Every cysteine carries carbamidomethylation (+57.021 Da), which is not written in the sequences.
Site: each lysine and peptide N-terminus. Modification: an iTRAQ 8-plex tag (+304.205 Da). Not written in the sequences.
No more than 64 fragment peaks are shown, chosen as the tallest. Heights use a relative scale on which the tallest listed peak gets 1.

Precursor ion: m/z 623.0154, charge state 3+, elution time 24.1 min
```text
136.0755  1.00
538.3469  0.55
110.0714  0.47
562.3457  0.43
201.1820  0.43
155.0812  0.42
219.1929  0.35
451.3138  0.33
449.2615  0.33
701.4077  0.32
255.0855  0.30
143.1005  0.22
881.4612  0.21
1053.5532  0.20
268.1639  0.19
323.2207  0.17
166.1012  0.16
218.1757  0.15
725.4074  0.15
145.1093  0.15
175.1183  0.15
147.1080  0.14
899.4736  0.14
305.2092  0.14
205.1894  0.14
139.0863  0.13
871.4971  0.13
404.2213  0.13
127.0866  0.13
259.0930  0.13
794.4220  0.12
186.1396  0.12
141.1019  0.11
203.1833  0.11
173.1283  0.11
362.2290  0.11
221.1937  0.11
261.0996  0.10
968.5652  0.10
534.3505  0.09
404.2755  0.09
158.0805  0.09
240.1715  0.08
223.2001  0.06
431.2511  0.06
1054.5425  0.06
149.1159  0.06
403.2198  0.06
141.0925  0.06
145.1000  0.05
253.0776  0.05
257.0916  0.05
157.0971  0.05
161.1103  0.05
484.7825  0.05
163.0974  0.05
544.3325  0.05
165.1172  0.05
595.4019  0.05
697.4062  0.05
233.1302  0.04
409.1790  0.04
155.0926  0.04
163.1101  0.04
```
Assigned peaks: y1 = 451.31, y2 = 538.35, y3 = 701.41, y6 = 968.57, y6++ = 484.78, b1 = 362.23, b2 = 449.26, b3 = 562.35, b4 = 725.41, b6 = 899.47, b8 = 1053.55, b2-H2O = 431.25, b3-H2O = 544.33, b5-H2O = 794.42, b6-H2O = 881.46, a3 = 534.35, PG-CO internal = 127.09, PG internal = 155.08, PGL internal = 268.16, Imm-Y = 136.08, intact tag = 305.21
Proposed peptides:
#1 GSIYSSPGLYSK (prob. 99%)
PTMs: only the fixed ones
Share of listed intensity explained: 50%
Cleavages seen: 9 of 11
Precursor neutral mass: 1866.024 Da
Order not shown by the fragments: P7-G8

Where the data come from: enzyme=trypsin. Spectra from Q Exactive.